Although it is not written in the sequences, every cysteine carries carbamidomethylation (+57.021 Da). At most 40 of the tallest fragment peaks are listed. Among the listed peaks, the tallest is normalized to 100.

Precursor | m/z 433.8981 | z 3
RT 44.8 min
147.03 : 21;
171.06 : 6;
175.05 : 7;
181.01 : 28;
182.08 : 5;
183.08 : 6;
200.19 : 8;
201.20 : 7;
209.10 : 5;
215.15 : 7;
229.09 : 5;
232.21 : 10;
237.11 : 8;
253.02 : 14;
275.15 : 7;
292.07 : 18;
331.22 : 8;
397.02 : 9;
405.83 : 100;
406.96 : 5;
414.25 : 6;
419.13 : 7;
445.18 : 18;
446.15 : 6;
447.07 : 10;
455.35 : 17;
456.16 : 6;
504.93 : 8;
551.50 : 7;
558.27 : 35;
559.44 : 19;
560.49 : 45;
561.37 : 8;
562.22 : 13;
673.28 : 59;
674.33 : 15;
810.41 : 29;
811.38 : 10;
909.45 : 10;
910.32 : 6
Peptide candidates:
1. YQVVHDLNVGR (prob. 99%)
Mods: none; Molecular formula: C57H90N18O17; Calculated monoisotopic mass: 1298.6731 Da; Organism: Filifactor alocis; Observed mass: 1298.672 Da; Stretches of unproven order: Y1-Q2
Peak assignments:
* 175.05 = y1+
* 215.15 = y2-NH3+
* 232.21 = y2+
* 275.15 = b2-NH3+
* 292.07 = b2+
* 331.22 = y3+
* 405.83 = y7++
* 419.13 = b7-H2O++
* 445.18 = y4+
* 455.35 = y8++
* 504.93 = y9++
* 558.27 = y5+
* 673.28 = y6+
* 674.33 = y6+ isotope
* 810.41 = y7+
* 811.38 = y7+ isotope
* 909.45 = y8+
* 910.32 = y8+ isotope

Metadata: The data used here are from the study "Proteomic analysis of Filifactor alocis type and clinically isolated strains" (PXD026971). Sample origin: Filifactor alocis. Recorded for this sample: material: cells; medium: fastidious anaerobe agar; time: 3 days; extract: tryptic digest (PreOmics iST). Protease used: trypsin. Spectra were acquired by HCD fragmentation; the instrument was Orbitrap Fusion. Fragment tolerance: 0.5 m/z.